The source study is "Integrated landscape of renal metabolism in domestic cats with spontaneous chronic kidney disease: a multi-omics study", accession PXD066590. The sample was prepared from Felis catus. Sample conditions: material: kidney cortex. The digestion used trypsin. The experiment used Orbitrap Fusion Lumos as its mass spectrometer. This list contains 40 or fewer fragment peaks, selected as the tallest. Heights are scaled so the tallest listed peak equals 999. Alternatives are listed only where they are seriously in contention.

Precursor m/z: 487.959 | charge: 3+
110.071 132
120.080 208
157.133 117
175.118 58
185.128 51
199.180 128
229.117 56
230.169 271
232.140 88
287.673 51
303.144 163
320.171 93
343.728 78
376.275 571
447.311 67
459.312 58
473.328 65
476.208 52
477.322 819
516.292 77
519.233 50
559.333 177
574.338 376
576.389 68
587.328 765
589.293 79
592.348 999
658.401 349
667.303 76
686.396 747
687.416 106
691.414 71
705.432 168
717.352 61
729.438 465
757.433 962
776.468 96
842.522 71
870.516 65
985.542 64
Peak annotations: 376.28 y1 +K[+229.1629]; 477.32 y2 +T; 592.35 y3 +D; 705.43 y4 +L; 776.47 y5 +A; 320.17 b2 +YR; 516.29 b4 +PV; 587.33 b5 +A; 686.40 b6 +V; 757.43 b7 +A; 870.52 b8 +L; 985.54 b9 +D; 459.31 y2-H2O; 574.34 y3-H2O; 287.67 y3-H2O^2; 687.42 y4-H2O; 303.14 b2-NH3; 559.33 a5; 658.40 a6; 729.44 a7; 842.52 a8; 157.13 internal-AL-CO; 185.13 internal-AL; 229.12 internal-LD; 230.17 tag ion
Candidates, best first: {"YRPVAVALDTK[+229.1629]": "99%"}
Monoisotopic mass: 1460.8554 Da; Bonds covered: 8 of 10; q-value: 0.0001